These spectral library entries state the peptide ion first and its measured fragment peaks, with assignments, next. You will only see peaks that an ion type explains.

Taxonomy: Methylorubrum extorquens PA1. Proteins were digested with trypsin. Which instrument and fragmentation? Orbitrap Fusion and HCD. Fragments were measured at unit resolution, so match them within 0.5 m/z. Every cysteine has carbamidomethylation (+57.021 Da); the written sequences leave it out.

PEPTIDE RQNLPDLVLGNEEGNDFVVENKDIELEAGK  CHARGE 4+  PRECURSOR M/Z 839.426
274.98	33	y3
419.26	39	b7^2+
468.88	54	b8^2+
512.44	47	b4
581.47	21	a5
673.20	39	y12^2+
724.37	44	b6
759.68	67	y7
835.14	30	precursor-18^4+
853.71	26	y15^2+
936.63	64	b8
939.17	100	y17^2+
1024.43	28	y28^3+
1125.46	35	y20^2+
1153.77	49	y21^2+
Posterior probability: 0.99

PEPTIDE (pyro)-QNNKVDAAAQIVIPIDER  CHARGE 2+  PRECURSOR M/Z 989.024
304.24	47	y2
451.18	19	b4-17
549.21	14	b5-18
567.03	35	b5
629.36	100	y5
630.39	12	y5 13C
724.53	13	y6-18
742.44	23	y6
753.35	18	b7
841.68	53	y7
954.70	23	y8
980.25	15	precursor-18^2+
1153.71	33	y10
1224.76	19	y11
1348.70	18	b13
1410.91	23	y13
1509.93	15	y14
Posterior probability: 0.99

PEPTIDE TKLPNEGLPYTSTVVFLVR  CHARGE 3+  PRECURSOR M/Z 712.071
175.07	16	y1
230.15	35	b2
387.29	21	y3
511.32	26	y9^2+
534.38	57	y4
535.34	24	y4 13C
632.54	32	y11-18^2+
633.49	100	y5
634.46	45	y5 13C
641.75	21	y11^2+
651.73	9	b12^2+
706.30	56	precursor-18^3+
732.50	39	y6
740.41	15	b7
833.58	23	y7
834.49	14	y7 13C
853.55	45	b8
854.51	17	b8 13C
920.68	23	y8
1021.76	31	y9
1022.69	23	y9 13C
1113.63	9	b10
Posterior probability: 0.99

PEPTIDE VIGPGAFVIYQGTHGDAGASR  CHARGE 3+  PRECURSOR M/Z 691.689
136.15	10	Imm-Y
185.13	79	a2
213.19	21	b2
461.21	22	y5
529.11	24	y11^2+
602.33	63	b12^2+ or y18^3+
621.11	15	y19^3+
633.47	34	y7
666.76	33	y13^2+
716.29	38	y14^2+
790.28	74	y15^2+
825.58	11	y16^2+
853.90	10	y17^2+
854.55	17	b9
902.86	15	y18^2+
928.58	13	y10
931.36	100	y19^2+
1056.62	10	y11
1219.45	18	y12
Posterior probability: 0.99